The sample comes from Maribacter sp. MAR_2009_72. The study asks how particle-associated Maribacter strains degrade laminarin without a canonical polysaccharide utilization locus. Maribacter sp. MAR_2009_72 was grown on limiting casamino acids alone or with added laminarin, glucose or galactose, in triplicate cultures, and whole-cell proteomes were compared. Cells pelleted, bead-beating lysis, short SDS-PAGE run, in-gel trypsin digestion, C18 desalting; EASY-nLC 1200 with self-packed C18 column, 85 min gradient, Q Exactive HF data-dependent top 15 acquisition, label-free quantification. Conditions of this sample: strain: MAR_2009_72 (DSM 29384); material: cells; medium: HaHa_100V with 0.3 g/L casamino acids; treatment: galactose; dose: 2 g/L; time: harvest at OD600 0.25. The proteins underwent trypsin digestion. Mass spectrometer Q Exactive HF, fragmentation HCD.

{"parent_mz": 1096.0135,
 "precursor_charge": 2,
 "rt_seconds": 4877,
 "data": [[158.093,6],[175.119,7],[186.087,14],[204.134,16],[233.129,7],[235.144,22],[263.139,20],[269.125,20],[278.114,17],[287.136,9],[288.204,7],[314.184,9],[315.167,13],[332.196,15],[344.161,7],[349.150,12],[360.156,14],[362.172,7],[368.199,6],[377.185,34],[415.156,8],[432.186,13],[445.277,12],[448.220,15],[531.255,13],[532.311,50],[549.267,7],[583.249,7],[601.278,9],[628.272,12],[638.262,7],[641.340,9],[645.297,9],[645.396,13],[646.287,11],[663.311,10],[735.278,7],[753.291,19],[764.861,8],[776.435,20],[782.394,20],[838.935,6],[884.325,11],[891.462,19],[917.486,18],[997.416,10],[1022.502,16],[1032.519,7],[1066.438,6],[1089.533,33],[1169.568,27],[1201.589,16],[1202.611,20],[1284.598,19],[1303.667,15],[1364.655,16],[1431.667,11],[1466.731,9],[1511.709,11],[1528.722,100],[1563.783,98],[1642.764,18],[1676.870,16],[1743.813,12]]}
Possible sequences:
1) VYNATNPFDFMDMISLQGK [0.99]
Modifications: none | Molecular formula: C98H147N23O30S2 | Error: -0.1 ppm | Matched intensity: 60%
Peak labels: 158.093 [internal NA-CO]; 186.087 [internal NA]; 204.134 [y(2)]; 235.144 [a(2)]; 263.139 [b(2)]; 269.125 [internal NAT-H2O]; 278.114 [internal YN]; 287.136 [internal NAT]; 314.184 [y(3)-H2O]; 315.167 [y(3)-NH3]; 332.196 [y(3)]; 349.150 [internal YNA]; 360.156 [b(3)-NH3]; 377.185 [b(3)]; 445.277 [y(4)]; 448.220 [b(4)]; 531.255 [b(5)-H2O]; 532.311 [y(5)]; 549.267 [b(5)]; 638.262 [internal PFDFM]; 645.297 [b(6)-H2O]; 645.396 [y(6)]; 646.287 [b(6)-NH3]; 663.311 [b(6)]; 753.291 [internal PFDFMD]; 764.861 [y(13)^2]; 776.435 [y(7)]; 891.462 [y(8)]; 1022.502 [y(9)]; 1169.568 [y(10)]; 1284.598 [y(11)]; 1431.667 [y(12)]; 1528.722 [y(13)]; 1642.764 [y(14)]; 1743.813 [y(15)]